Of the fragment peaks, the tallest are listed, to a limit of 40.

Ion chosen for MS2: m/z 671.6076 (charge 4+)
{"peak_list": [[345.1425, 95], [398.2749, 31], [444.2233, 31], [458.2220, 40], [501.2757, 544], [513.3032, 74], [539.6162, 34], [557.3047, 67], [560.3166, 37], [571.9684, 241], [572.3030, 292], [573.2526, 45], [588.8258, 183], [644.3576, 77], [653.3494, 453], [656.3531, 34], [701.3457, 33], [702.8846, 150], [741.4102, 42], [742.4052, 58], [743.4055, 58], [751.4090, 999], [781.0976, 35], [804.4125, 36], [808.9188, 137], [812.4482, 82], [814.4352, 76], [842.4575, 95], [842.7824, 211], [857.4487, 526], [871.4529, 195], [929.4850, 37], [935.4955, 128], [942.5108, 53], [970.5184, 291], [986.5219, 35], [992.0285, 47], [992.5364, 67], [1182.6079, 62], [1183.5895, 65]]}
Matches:
1. SAADIDKLGVPDPVEGTGFVAEAIRR - 0.99
Mods: none
Intensity explained: 84%
Source protein: Uroporphyrinogen decarboxylase (hemE, Q1D1F0)
Location: 99-124
Taxon: Myxococcus xanthus
Precursor neutral mass: 2682.401 Da
Fragment matches: 345.1425: b4, 398.2749: internal KLGV, 458.2220: b5, 501.2757: y14³⁺, 539.6162: y15³⁺, 560.3166: y10²⁺, 571.9684: y16³⁺, 572.3030: y16³⁺ isotope, 573.2526: b6, 588.8258: y11²⁺, 653.3494: y12²⁺, 701.3457: b7, 702.8846: y13²⁺, 742.4052: y14-H2O²⁺, 751.4090: y14²⁺, 808.9188: y15²⁺, 814.4352: b8, 842.4575: y24³⁺, 857.4487: y16²⁺, 871.4529: b9, 935.4955: y18²⁺, 970.5184: b10, 992.0285: y19²⁺, 992.5364: y19²⁺ isotope, 1182.6079: b12

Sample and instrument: This one is from Myxococcus xanthus DK 1622. Recorded for this sample: strain: DK1622 background; material: cells. Digestion: trypsin. Which instrument and fragmentation? Orbitrap Exploris 480 and HCD.